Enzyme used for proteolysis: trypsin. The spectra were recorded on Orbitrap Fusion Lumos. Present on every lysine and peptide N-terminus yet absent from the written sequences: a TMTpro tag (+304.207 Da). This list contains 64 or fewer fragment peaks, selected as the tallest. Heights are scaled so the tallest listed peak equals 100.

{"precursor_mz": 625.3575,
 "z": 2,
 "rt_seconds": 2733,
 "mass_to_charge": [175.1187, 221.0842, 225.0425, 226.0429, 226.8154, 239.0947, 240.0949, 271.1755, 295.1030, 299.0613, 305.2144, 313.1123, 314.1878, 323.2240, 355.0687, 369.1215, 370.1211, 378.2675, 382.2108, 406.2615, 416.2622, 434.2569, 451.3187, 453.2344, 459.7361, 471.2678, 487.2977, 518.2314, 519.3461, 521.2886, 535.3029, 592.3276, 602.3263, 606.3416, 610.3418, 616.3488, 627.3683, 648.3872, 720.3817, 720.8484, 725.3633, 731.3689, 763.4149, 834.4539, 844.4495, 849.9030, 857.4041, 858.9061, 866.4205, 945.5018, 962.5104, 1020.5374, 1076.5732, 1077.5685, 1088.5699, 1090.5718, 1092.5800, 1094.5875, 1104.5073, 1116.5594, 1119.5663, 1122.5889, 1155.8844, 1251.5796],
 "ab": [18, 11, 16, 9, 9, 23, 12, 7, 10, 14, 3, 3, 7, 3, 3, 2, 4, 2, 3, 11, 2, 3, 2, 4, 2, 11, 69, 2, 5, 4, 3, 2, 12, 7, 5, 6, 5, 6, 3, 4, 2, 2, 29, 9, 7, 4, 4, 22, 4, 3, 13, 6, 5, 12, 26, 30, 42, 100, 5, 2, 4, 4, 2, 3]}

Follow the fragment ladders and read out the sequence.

Precursor record: m/z 625.3575 | charge 2+ | neutral mass 1248.700 Da.

The y series goes from the C-terminus, and its starting value is water plus a proton (19.018):
y1 175.1187: +156.1009 = R
y3 416.2622: +241.1435 = maybe L/I + Q; order not shown
y4 487.2977: +71.0355 = A
y5 602.3263: +115.0286 = D
y6 731.3689: +129.0426 = E
y7 844.4495: +113.0806 = L/I
From the final y ion to the whole peptide (MH+): 405.26 = T with the terminal +304.21

Series: b; read from: N-terminus; start: a proton (1.007):
b1 406.2615: +405.2542 = T with the terminal +304.21
b2 519.3461: +113.0846 = L/I
b3 648.3872: +129.0411 = E
b4 763.4149: +115.0277 = D
b5 834.4539: +71.0390 = A
b6 962.5104: +128.0565 = Q
(MH+ - H2O) less the final b ion: 269.19 = maybe L/I + R; order not shown

Joining the ladders at b 962.5104 and y 175.1187: 113.09 = L/I

Record: peptide TIEDAQIR, matched; mass 1248.700 Da, calculated. The ladders do not distinguish L from I.

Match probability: 99%
Identified fragments:
175.1187  y1 +R
416.2622  y3 +QI
487.2977  y4 +A
602.3263  y5 +D
731.3689  y6 +E
844.4495  y7 +I
406.2615  b1 +T
519.3461  b2 +I
648.3872  b3 +E
763.4149  b4 +D
834.4539  b5 +A
962.5104  b6 +Q
271.1755  y2-NH3
378.2675  a1
616.3488  p-H2O++
305.2144  tag ion